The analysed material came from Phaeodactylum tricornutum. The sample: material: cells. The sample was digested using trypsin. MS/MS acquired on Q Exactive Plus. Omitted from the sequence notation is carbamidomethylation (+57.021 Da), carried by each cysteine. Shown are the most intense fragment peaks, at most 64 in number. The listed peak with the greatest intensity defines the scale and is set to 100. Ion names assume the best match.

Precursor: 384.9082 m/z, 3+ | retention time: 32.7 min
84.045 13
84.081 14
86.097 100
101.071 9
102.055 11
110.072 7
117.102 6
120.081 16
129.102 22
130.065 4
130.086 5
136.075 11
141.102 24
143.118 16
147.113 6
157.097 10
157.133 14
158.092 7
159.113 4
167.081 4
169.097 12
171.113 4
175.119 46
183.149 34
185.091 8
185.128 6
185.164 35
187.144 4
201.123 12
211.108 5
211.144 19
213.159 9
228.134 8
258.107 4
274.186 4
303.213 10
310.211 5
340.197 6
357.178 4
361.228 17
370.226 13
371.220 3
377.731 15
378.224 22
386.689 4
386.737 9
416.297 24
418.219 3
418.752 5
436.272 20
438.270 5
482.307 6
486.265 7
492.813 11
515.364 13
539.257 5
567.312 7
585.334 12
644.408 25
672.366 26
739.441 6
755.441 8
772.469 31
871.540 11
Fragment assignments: 175.12 is y_1 | 303.21 is y_2 | 416.30 is y_3 | 515.36 is y_4 | 644.41 is y_5 | 772.47 is y_6 | 386.74 is y_6++ | 871.54 is y_7 | 436.27 is y_7++ | 492.81 is y_8++ | 361.23 is y_9+++ | 169.10 is b_2 | 158.09 is y_1-NH3 | 755.44 is y_6-NH3 | 377.73 is y_6-H2O++ | 378.22 is y_6-NH3++ | 141.10 is a_2 | 183.15 is PL-CO internal | 185.16 is LV-CO internal | 211.14 is PL internal | 213.16 is LV internal | 228.13 is VQ internal | 258.11 is QE internal | 310.21 is PLV internal | 357.18 is VQE internal | 438.27 is PLVQ internal | 567.31 is PLVQE internal | 84.05 is immonium E-H2O | 84.08 is immonium K-NH3 | 86.10 is immonium L/I | 101.07 is immonium Q | 102.06 is immonium E
Candidate: APLVQEVLKR (prob. 0.99)
Modifications: none
Formula: C52H93N15O14
Matched intensity: 69%
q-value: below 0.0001
From protein: 50S ribosomal protein L22 (PTTT1_LOCUS33407, A0A8J9SQV9)
Taxon: Phaeodactylum tricornutum
Measured neutral mass: 1151.703 Da